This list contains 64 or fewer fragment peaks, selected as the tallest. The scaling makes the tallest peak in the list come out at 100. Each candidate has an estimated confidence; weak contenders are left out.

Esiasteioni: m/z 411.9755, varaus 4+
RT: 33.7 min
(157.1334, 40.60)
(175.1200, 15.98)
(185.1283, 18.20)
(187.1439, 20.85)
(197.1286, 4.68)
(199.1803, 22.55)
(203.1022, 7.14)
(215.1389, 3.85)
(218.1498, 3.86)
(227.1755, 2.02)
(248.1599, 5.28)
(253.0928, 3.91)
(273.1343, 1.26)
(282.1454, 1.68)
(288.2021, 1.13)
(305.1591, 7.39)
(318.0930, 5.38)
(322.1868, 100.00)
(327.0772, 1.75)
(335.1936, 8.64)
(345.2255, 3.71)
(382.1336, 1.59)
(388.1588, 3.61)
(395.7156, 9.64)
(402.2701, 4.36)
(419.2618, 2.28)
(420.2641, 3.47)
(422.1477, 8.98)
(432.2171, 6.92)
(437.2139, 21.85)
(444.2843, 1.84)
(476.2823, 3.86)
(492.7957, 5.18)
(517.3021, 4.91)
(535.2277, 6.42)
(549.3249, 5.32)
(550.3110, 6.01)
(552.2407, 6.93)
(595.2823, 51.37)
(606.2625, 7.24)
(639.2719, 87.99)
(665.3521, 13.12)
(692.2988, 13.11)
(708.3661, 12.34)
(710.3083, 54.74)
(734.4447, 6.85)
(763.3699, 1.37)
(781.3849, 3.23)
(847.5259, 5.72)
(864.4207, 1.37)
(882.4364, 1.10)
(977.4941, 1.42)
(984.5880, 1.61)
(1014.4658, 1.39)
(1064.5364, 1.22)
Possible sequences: {"TTITEDHLK(cam)TISTK": "low"}
Neutral mass: 1643.873 Da
Fragment annotation: {"203.10": "b2", "248.16": "y2", "335.19": "y3", "492.80": "y8^2", "549.32": "y5", "550.31": "y9^2", "665.35": "y11^2", "734.44": "y6", "847.53": "y7", "984.59": "y8"}

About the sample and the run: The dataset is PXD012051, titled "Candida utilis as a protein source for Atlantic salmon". Derived from Salmo salar. The protein sample was treated with trypsin for digestion. Instrument for these spectra: Q Exactive.